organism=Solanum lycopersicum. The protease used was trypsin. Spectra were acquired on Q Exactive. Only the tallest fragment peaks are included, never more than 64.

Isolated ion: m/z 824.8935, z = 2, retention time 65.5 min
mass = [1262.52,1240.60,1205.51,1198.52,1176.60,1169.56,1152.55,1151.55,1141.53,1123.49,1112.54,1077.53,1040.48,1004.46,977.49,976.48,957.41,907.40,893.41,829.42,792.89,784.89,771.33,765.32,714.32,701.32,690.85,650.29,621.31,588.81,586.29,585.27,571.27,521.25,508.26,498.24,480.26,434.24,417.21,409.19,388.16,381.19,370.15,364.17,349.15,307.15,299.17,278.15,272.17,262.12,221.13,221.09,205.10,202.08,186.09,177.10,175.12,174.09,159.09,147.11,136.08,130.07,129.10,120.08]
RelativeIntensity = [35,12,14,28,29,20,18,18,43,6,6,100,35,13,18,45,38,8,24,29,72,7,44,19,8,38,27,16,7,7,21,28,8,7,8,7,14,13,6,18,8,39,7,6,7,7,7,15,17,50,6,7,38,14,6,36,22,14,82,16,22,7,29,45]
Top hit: GFGFVTFKDEQAM(+15.99)R - secure, 99%
Calculated mass: 1647.7715 Da
Error: +0.6 ppm
Intensity explained: 52%
Cleavages seen: 10 of 13
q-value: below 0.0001
Precursor neutral mass: 1647.772 Da
Fragment ions: y1 = 175.12 | y4 = 521.25 | y5 = 650.29 | y6 = 765.32 | y7 = 893.41 | y8 = 1040.48 | y9 = 1141.53 | y9 2+ = 571.27 | y10 = 1240.60 | b2 = 205.10 | b3 = 262.12 | b4 = 409.19 | b5 = 508.26 | y5-CH4SO = 586.29 | y6-CH4SO = 701.32 | y8-CH4SO = 976.48 | y9-CH4SO = 1077.53 | y10-CH4SO = 1176.60 | a2 = 177.10 | a4 = 381.19 | a5 = 480.26 | parent-CH4SO 2+ = 792.89 | imm F = 120.08
Probable second peptide in the scan: NSWGTM(+15.99)WGESGYMK, 2+, precursor 825.34. Ions: y1 = 147.11 | b2 = 202.08 | y2 = 278.15 | b3 = 388.16 | y4 = 498.24 | y5 = 585.27 | y6 = 714.32 | y7 = 771.33 | y8 = 957.41 | y11 = 1262.52